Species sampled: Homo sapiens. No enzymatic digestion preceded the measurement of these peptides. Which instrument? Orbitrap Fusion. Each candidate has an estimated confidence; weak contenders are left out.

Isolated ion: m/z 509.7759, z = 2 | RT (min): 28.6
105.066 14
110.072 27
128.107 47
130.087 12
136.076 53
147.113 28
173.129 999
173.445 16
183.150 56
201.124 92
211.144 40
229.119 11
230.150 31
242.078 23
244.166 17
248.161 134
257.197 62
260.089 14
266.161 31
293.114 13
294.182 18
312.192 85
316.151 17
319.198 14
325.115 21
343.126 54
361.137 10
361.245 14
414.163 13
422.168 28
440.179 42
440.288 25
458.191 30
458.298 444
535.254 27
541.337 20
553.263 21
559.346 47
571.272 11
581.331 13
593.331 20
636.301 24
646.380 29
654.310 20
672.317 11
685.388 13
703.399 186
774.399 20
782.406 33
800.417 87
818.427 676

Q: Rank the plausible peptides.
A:
- SIDGSTPITK: firm, 99%

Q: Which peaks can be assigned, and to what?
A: 130.09 y1-NH3; 147.11 y1; 173.13 a2; 183.15 internal PI-CO; 201.12 b2; 211.14 internal PI; 229.12 internal ID; 230.15 y2-H2O; 242.08 internal DGS-H2O; 248.16 y2; 260.09 internal DGS; 294.18 internal TPI-H2O; 312.19 internal TPI; 316.15 b3; 361.14 internal DGST; 361.25 y3; 440.29 y4-H2O; 458.30 y4; 541.34 y5-H2O; 559.35 y5; 646.38 y6; 685.39 y7-H2O; 703.40 y7; 800.42 y8-H2O; 818.43 y8